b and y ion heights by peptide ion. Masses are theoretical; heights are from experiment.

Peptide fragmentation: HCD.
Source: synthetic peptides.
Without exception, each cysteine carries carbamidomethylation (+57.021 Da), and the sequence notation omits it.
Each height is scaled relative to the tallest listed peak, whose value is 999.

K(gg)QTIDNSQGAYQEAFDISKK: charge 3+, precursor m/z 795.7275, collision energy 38
BEGIN PEAKS
147.113, 370 "y1+"
275.208, 440 "y2+"
362.240, 999 "y3+"
371.204, 539 "b2+"
451.222, 200 "b7++"
472.251, 350 "b3+"
475.324, 819 "y4+"
515.252, 130 "b8++"
543.762, 200 "b9++"
585.336, 370 "b4+"
590.351, 529 "y5+"
700.362, 410 "b5+"
737.419, 519 "y6+"
808.456, 739 "y7+"
814.405, 250 "b6+"
901.437, 230 "b7+"
937.499, 719 "y8+"
1012.471, 80 "b17++"
1029.496, 120 "b8+"
1065.557, 340 "y9+"
1086.517, 80 "b9+"
1157.555, 130 "b10+"
1228.621, 330 "y10+"
1299.658, 80 "y11+"
1356.679, 270 "y12+"
END PEAKS

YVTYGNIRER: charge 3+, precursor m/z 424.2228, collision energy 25
BEGIN PEAKS
175.119, 10 "y1+"
263.139, 50 "b2+"
372.709, 30 "y6++"
454.241, 80 "y7++"
504.765, 999 "y8++"
554.299, 160 "y9++"
END PEAKS

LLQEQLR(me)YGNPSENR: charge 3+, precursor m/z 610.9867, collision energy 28
BEGIN PEAKS
175.119, 10 "y1+"
227.175, 120 "b2+"
289.162, 50 "y2+"
301.648, 70 "y5++"
355.234, 30 "b3+"
484.277, 10 "b4+"
505.237, 30 "y4+"
553.771, 70 "y9++"
602.289, 140 "y5+"
610.313, 80 "y10++"
674.342, 160 "y11++"
716.332, 20 "y6+"
738.863, 420 "y12++"
773.354, 30 "y7+"
802.892, 999 "y13++"
859.434, 180 "y14++"
936.417, 30 "y8+"
1229.664, 10 "b10+"
END PEAKS

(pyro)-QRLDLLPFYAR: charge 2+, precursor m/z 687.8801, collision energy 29
BEGIN PEAKS
175.119, 350 "y1+"
246.156, 50 "y2+"
268.140, 410 "b2+"
361.713, 10 "b6++"
381.224, 40 "b3+"
409.219, 60 "y3+"
410.240, 70 "b7++"
483.774, 20 "b8++"
496.251, 999 "b4+"
556.288, 30 "y4+"
565.306, 40 "b9++"
609.336, 130 "b5+"
653.341, 929 "y5+"
722.420, 519 "b6+"
766.425, 250 "y6+"
879.509, 759 "y7+"
966.541, 180 "b8+"
994.536, 110 "y8+"
1107.620, 330 "y9+"
1129.604, 90 "b9+"
1200.641, 190 "b10+"
END PEAKS

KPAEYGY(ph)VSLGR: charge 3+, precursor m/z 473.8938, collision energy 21
BEGIN PEAKS
175.119, 20 "y1+"
216.632, 90 "y4++"
226.155, 30 "b2+"
232.140, 220 "y2+"
266.166, 140 "y5++"
323.663, 10 "b6++"
345.224, 270 "y3+"
416.192, 80 "y7++"
426.235, 80 "b4+"
432.257, 999 "y4+"
445.178, 450 "b7++"
494.712, 90 "b8++"
497.723, 80 "y8++"
531.325, 310 "y5+"
538.228, 140 "b9++"
589.298, 100 "b5+"
646.320, 180 "b6+"
774.355, 70 "y6+"
831.376, 10 "y7+"
889.349, 669 "b7+"
988.418, 90 "b8+"
1075.450, 40 "b9+"
END PEAKS